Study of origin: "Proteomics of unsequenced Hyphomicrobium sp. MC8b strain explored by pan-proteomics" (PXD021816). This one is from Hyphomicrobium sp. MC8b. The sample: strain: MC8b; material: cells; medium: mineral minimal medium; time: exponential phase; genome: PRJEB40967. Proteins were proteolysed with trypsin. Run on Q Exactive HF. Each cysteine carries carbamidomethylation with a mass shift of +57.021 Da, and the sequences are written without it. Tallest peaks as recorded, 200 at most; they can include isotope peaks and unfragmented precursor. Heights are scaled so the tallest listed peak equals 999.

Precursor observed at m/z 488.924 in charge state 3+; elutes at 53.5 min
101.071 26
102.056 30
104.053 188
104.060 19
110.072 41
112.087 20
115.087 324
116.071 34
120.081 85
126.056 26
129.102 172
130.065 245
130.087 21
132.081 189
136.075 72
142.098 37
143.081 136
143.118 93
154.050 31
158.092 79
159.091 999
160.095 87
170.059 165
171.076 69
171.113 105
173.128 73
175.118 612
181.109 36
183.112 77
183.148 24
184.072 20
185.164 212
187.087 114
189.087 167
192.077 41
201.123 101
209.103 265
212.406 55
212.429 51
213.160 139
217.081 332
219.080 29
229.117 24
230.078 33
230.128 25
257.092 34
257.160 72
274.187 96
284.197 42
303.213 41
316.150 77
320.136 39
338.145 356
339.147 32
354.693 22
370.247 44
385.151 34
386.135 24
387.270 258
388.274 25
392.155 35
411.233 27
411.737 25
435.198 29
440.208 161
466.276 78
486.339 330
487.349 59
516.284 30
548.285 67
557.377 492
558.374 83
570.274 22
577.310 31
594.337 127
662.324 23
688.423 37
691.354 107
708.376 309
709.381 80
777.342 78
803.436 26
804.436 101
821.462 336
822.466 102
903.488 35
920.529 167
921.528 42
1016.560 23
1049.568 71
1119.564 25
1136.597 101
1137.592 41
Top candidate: AAWSEVLNQYKR
Chance of being right: 99%
Theoretical neutral mass: 1463.7521 Da; Intensity explained: 42%; Bonds covered: 10 of 11; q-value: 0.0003; Protein: LemA family protein (HYPDE_41403, N0B8K9); Residues: 42-53; Observed mass: 1463.750 Da; Stretches of unproven order: none
Marked peaks:
y1	175.118
y2	303.213
y3	466.276
y4	594.337
y5	708.376
y5^2	354.693
y6	821.462
y6^2	411.233
y7	920.529
y8	1049.568
y9	1136.597
b2	143.081
y1-NH3	158.092
y4-NH3	577.310
y5-NH3	691.354
y6-NH3	804.436
y8-H2O^2	516.284
y9-NH3	1119.564
a2	115.087
int SEV	316.150
immonium Q	101.071
immonium E	102.056
immonium R-NH3	112.087
immonium Y	136.075
immonium W	159.091
immonium W M+1	160.095
y6^2 M+1	411.737
y5 M+1	709.381
y6 M+1	822.466
y7 M+1	921.528
y9 M+1	1137.592